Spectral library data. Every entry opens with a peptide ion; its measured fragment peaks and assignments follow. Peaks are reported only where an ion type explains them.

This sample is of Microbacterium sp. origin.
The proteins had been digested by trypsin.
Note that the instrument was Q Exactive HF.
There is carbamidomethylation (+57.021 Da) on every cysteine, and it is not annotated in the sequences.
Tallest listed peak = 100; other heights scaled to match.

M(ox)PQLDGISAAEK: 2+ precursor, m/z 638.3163
101.072 (39) (imm. Q)
129.103 (100) (y1-H2O)
130.087 (49) (y1-NH3)
147.113 (89) (y1)
181.097 (59) (b2-CH4SO)
226.120 (20) (int PQ)
230.112 (11) (int SAA)
245.096 (45) (b2)
258.145 (34) (y2-H2O)
276.157 (21) (y2)
347.193 (43) (y3)
373.155 (20) (b3)
418.229 (34) (y4)
505.261 (69) (y5)
675.370 (78) (y7)
790.392 (78) (y8)
903.474 (81) (y9)
1014.524 (16) (y10-NH3)
1031.551 (34) (y10)
Estimated probability: 99%

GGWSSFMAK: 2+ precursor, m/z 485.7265
84.081 (5) (imm. K-NH3)
87.056 (5) (a2)
115.050 (5) (b2)
120.081 (29) (imm. F)
129.102 (14) (y1-H2O)
130.086 (5) (y1-NH3)
147.113 (10) (y1)
159.092 (100) (imm. W)
207.112 (4) (int SF-CO)
216.113 (3) (int GW-CO)
218.149 (17) (y2)
235.108 (3) (int SF)
244.108 (4) (int GW)
304.129 (5) (int SSF-H2O)
322.142 (3) (int SSF)
349.189 (4) (y3)
496.260 (3) (y4)
583.292 (11) (y5)
670.323 (33) (y6)
Estimated probability: 99%